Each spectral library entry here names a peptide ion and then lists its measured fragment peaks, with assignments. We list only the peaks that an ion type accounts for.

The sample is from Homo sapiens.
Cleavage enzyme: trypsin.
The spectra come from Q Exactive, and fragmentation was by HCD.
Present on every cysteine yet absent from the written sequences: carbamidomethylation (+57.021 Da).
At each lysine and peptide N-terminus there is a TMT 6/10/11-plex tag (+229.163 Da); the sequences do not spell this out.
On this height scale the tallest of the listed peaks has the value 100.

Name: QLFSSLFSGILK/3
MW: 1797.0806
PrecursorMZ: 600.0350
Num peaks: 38
120.081 72 Imm-F
145.061 2 int. SG
207.114 3 int. FS-CO
217.098 6 int. FS-H2O
230.171 28 intact tag
235.108 3 int. FS
258.145 3 int. SGI
274.119 6 int. FSG-H2O
292.130 2 int. FSG
330.235 6 y4++
358.229 32 b1
376.276 77 y1
443.319 5 a2
471.314 50 b2
489.361 100 y2
590.387 4 a3
602.445 13 y3
618.383 29 b3
659.467 28 y4
677.419 3 a4
687.404 15 b4-H2O
705.415 27 b4
728.488 2 y5-H2O
746.499 28 y5
764.452 13 a5
774.437 55 b5-H2O
792.447 64 b5
875.564 2 y6-H2O
877.537 11 a6
887.521 17 b6-H2O
893.568 7 y6
905.532 29 b6
1024.606 2 a7
1052.600 6 b7
1121.622 2 b8-H2O
1139.633 4 b8
1178.645 5 b9-H2O
1196.656 5 b9
How sure: near certain

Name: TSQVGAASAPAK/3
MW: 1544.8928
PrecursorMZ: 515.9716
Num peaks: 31
141.066 3 int. AS-H2O
141.102 4 int. AP-CO
143.081 1 int. AA
157.097 1 int. VG
159.076 3 int. AS
169.097 1 int. AP
198.088 4 int. SQ-H2O
216.098 3 int. SQ
230.170 18 intact tag
272.686 26 y3++
303.223 1 a1
331.218 5 b1
376.276 43 y1
400.238 1 b2-H2O
418.251 6 b2
447.313 44 y2
518.313 7 a3
528.299 5 b3-H2O
544.366 100 y3
546.309 63 b3
615.403 7 y4
617.381 8 a4
645.377 23 b4
674.409 1 a5
685.372 1 b5-NH3
702.395 52 b5
745.441 8 a6
773.435 26 b6
844.475 8 b7
913.496 11 b8-H2O
931.506 5 b8
How sure: near certain